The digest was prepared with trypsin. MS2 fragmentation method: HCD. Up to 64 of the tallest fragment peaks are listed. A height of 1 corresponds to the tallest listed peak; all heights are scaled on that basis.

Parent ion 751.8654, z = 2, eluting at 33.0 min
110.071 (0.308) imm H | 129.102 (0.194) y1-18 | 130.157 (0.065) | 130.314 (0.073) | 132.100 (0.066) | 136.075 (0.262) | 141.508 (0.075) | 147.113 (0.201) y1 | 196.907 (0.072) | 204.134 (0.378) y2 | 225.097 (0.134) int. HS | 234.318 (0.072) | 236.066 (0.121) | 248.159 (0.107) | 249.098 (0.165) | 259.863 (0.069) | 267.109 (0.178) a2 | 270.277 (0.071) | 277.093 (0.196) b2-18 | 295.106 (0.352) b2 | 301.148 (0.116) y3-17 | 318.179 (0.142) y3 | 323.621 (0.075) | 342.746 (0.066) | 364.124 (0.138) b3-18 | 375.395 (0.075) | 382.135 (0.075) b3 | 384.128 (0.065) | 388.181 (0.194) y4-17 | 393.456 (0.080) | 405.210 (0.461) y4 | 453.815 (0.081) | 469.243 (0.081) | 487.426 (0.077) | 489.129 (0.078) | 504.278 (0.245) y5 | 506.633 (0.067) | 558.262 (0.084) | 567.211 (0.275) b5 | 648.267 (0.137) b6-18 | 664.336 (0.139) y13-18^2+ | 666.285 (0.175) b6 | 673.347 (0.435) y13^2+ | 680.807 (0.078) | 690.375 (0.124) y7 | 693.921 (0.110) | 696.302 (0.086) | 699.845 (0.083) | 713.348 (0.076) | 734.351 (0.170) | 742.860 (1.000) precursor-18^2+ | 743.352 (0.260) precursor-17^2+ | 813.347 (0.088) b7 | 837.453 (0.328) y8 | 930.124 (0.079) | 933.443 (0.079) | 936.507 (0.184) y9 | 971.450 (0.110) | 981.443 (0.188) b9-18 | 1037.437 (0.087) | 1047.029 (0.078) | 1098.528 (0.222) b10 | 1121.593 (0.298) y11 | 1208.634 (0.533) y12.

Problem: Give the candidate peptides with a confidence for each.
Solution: (ac)-DHSGQVFSVVSNGK (prob. 99%)

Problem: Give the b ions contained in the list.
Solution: b2, b3, b5, b6, b7 and b10.